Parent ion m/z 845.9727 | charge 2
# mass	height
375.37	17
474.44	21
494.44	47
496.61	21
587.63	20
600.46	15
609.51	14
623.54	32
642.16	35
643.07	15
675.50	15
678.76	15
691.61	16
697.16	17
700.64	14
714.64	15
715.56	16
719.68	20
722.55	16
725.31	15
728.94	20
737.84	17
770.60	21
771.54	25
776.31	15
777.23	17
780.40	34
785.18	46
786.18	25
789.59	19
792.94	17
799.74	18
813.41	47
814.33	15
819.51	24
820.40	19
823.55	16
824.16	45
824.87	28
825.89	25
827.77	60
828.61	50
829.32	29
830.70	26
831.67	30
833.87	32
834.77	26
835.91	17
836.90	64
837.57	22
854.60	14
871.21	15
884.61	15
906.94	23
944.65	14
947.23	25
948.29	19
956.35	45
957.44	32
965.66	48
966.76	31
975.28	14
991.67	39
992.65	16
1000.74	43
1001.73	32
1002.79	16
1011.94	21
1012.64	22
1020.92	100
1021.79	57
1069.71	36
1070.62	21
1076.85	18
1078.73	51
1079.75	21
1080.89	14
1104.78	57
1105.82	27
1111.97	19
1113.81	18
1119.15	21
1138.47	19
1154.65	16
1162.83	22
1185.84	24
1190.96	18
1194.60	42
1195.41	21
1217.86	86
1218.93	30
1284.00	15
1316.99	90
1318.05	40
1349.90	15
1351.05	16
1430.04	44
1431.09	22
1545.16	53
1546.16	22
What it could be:
- TRNELTEFLLVLDK [98%]
PTMs: none
Calculated mass: 1689.9301 Da
Share of listed intensity explained: 26%
Bonds covered: 8 of 13
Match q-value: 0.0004
Neutral mass: 1689.931 Da
Labelled peaks:
y3	375.37
y4	474.44
y5	587.63
y6	700.64
b6	715.56
y7-NH3	830.70
precursor-H2O++	836.90
b8	991.67
b8 isotope	992.65
b9	1104.78
b9 isotope	1105.82
y10	1190.96
b10	1217.86
b10 isotope	1218.93
b11	1316.99
b11 isotope	1318.05
b12	1430.04
b12 isotope	1431.09
b13	1545.16
b13 isotope	1546.16

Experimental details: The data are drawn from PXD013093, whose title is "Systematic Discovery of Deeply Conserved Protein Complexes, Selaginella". The specimen is from Selaginella moellendorffii. Sample details: run type: fraction series; material: green tissue; extract: native protein extract, size exclusion chromatography; fraction: SEC fraction 05. Cleavage enzyme: trypsin. Acquisition was done on Orbitrap Fusion Lumos. Fragment m/z values are accurate only to about 0.5.